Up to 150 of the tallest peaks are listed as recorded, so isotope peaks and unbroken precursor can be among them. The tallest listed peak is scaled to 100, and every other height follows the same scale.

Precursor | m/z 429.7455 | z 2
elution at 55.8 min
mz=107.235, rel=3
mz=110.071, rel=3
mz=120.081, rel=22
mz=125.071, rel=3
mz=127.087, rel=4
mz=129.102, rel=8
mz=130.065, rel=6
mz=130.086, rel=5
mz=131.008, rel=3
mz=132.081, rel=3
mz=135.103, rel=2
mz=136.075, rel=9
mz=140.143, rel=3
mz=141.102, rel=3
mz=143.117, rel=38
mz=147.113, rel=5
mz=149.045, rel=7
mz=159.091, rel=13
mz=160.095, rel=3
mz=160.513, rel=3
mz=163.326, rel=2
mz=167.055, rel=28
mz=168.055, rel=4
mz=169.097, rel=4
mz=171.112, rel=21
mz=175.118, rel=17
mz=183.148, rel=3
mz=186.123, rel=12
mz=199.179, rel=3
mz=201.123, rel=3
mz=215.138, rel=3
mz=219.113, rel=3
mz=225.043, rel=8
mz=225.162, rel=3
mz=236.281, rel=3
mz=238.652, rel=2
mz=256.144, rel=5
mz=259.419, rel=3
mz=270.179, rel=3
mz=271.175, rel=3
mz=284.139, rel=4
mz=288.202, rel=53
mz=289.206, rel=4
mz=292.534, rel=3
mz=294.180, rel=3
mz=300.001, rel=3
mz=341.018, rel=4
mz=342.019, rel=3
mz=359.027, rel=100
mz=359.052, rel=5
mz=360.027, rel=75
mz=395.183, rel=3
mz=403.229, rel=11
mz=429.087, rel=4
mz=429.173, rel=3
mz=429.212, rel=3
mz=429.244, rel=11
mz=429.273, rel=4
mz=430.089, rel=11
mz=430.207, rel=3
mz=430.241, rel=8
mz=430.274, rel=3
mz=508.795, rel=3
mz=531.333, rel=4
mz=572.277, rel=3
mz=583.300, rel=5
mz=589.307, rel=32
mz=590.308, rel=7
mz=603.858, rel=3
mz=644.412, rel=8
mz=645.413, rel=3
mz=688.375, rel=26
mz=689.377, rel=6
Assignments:
m/z 143.12: a2
m/z 159.09: imm. W
m/z 160.10: imm. W iso1
m/z 171.11: b2
m/z 175.12: y1
m/z 270.18: b3
m/z 271.18: y2-NH3
m/z 288.20: y2
m/z 289.21: y2 iso1
m/z 403.23: y3
m/z 572.28: y4-NH3
m/z 589.31: y4
m/z 590.31: y4 iso1
m/z 688.38: y5
m/z 689.38: y5 iso1
Assignment: GLVWDLR
Conf.: confident, 99%
Runners-up: none
Calculated mass: 857.4759 Da | Bonds covered: 5 of 6 | From protein: U4/U6 small nuclear ribonucleoprotein Prp4-like (LOC116303697, A0A6P8ISD1) | Measured neutral mass: 857.476 Da

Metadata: Organism: Actinia fragacea. Recorded for this sample: material: nematocysts; extract: SDT buffer protein extract, trypsin digest. Enzyme used for proteolysis: trypsin. Instrument: Q Exactive HF.